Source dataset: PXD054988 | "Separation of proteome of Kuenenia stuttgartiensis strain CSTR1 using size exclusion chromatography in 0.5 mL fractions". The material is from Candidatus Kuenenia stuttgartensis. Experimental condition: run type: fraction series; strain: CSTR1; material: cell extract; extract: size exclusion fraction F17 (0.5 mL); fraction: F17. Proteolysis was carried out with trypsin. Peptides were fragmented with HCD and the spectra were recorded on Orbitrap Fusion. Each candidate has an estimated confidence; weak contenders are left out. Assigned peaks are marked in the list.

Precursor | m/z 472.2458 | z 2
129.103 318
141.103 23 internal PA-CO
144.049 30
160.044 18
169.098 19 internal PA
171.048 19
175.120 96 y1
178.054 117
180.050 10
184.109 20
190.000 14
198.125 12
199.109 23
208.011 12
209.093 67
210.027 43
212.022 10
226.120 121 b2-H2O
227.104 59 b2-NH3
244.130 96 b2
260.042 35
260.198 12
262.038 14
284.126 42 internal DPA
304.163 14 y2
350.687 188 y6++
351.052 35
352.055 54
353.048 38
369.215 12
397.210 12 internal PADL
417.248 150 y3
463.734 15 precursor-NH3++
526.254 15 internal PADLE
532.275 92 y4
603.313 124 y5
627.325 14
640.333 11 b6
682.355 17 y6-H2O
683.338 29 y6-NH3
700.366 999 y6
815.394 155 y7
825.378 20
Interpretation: KDPADLER [99%]
Modified residues: none | Chemical formula: C39H66N12O15 | Monoisotopic mass: 942.4771 Da | Mass error: -0.0 ppm | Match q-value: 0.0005 | Precursor neutral mass: 942.477 Da | Residues the ladder does not order: none